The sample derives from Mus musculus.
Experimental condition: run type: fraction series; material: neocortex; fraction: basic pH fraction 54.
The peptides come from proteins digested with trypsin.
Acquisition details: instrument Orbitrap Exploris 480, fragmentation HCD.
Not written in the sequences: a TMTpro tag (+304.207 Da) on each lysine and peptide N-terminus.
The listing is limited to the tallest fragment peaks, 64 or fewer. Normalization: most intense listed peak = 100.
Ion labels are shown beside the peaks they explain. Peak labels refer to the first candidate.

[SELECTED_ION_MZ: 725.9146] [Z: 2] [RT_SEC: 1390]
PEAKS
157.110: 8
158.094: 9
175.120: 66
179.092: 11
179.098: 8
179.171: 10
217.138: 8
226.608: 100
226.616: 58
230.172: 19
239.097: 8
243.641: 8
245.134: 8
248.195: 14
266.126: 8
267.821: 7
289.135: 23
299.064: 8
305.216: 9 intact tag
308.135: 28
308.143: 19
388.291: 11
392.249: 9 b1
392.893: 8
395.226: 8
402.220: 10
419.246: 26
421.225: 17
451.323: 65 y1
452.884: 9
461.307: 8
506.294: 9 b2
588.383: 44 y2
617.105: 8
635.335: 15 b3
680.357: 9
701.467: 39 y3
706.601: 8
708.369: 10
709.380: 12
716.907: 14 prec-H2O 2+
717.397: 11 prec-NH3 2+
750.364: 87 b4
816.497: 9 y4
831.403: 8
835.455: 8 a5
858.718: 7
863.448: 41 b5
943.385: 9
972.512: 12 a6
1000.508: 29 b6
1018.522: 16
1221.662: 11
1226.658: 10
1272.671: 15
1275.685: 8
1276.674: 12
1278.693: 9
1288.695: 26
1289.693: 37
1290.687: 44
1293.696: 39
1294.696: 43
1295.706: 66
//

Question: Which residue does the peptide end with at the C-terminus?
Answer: K, that is, lysine.

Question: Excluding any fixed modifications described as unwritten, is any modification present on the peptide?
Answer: The answer is no.

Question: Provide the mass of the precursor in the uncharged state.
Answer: Result 1449.815 Da; calc: (m/z − 1.00728) × 2.

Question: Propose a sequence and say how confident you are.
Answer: SNEDLHK (prob. 99%)

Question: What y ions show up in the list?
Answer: y1, y2, y3 and y4.

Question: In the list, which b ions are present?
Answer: b1, b2, b3, b4, b5 and b6.